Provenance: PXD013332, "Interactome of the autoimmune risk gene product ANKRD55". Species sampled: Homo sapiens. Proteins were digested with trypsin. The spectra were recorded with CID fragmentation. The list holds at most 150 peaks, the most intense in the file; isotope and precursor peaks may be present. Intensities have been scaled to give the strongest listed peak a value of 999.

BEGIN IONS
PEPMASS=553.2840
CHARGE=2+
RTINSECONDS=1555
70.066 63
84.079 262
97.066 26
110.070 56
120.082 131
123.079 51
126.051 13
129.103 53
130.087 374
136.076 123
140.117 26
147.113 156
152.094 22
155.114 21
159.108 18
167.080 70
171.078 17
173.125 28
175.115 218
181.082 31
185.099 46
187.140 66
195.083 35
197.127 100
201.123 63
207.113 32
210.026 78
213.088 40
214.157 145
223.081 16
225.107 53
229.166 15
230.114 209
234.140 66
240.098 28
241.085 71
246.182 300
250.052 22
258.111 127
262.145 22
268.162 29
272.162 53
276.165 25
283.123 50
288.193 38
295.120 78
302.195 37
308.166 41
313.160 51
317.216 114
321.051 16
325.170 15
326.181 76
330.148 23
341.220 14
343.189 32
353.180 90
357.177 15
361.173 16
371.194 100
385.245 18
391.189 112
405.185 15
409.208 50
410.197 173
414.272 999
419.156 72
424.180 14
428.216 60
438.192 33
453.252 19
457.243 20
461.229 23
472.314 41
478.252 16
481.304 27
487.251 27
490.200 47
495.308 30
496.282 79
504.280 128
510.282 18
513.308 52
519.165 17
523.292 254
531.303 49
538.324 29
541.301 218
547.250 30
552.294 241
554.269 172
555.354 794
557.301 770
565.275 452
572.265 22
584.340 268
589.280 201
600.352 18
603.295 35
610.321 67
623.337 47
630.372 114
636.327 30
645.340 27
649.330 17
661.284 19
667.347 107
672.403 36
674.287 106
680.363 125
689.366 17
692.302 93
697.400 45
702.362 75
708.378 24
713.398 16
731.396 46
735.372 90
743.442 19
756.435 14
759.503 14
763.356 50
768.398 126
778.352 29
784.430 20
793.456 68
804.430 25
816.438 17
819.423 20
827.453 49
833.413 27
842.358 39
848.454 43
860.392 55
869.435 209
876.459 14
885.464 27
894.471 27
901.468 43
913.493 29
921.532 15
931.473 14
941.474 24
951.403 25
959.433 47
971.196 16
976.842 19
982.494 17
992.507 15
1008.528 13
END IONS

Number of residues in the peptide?
Its length is 10 residues.

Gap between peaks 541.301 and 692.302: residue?
Gap of 151.001 observed, consistent with residue mass 150.994 for cysteine (C) with trioxidation.

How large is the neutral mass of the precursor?
1104.553 Da, the result of (m/z minus 1.00728) times 2.

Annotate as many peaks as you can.
70.07,imm. P
129.10,y1-H2O
130.09,y1-NH3
147.11,y1
230.11,a2
240.10,b2-H2O
241.09,b2-NH3
246.18,y2
258.11,b2
317.22,y3
353.18,b3-H2O
371.19,b3
410.20,b4-H2O
414.27,y4
428.22,b4
513.31,a5
523.29,b5-H2O
541.30,b5
565.28,y5
674.29,b6-H2O
692.30,b6
735.37,y7
842.36,b8-H2O
848.45,y8
860.39,b8
959.43,b9

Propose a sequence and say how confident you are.
QELGIC(+47.98)PAVK (90%)

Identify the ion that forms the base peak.
The annotation at m/z 414.272 is y4, which stands for the last 4 residues (PAVK), charge 1+.

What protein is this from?
Multifunctional protein CAD (CAD, P27708), residues 892 to 901.

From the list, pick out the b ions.
b2, b3, b4, b5, b6, b8 and b9.

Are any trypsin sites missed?
No site was missed.